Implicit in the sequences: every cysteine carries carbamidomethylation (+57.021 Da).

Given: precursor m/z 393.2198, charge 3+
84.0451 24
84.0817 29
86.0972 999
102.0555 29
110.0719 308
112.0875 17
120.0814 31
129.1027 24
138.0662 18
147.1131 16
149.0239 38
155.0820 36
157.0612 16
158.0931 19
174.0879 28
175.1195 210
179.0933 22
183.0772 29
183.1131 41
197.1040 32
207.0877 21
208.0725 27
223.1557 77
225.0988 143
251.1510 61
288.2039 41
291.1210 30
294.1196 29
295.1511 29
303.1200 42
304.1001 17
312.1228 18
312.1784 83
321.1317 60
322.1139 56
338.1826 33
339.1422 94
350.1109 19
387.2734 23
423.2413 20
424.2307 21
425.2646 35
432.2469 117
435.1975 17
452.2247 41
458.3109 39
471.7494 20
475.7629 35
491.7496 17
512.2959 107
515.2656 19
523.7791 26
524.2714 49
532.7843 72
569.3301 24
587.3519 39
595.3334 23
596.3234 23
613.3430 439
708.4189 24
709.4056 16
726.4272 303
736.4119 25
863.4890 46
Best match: INSHITSLHR
Match confidence: 99%
Modified residues: none; Theoretical neutral mass: 1176.6364 Da; Error: +1.0 ppm; Matched intensity: 80%; Backbone bonds with an ion: 9 of 9; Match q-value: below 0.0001; Protein match: SNARE-complex protein Syntaxin-18 N-terminal domain-containing protein (FUG_LOCUS462780, A0A4U9F3Q9); Residues: 52-61; Observed mass: 1176.638 Da
Peak labels: {"86.0972": "immonium L/I", "110.0719": "immonium H", "112.0875": "immonium R-NH3", "158.0931": "y1-NH3", "175.1195": "y1", "197.1040": "int SH-CO", "207.0877": "int SH-H2O", "223.1557": "int HI-CO", "225.0988": "int SH", "251.1510": "int HI", "295.1511": "y2-NH3", "312.1784": "y2", "321.1317": "int NSH-H2O", "338.1826": "int SHI", "339.1422": "int NSH", "423.2413": "y7-H2O(2+)", "424.2307": "a4", "425.2646": "y3", "432.2469": "y7(2+)", "435.1975": "b4-NH3", "452.2247": "b4", "475.7629": "y8(2+)", "512.2959": "y4", "523.7791": "y9-H2O(2+)", "524.2714": "y9-NH3(2+)", "532.7843": "y9(2+)", "595.3334": "y5-H2O", "613.3430": "y5", "708.4189": "y6-H2O", "709.4056": "y6-NH3", "726.4272": "y6", "863.4890": "y7"}

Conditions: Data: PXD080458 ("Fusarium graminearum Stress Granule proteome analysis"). Source species: Fusarium graminearum. The sample: extract: stress granule-enriched fraction. Digest: trypsin. The instrument used was Q Exactive.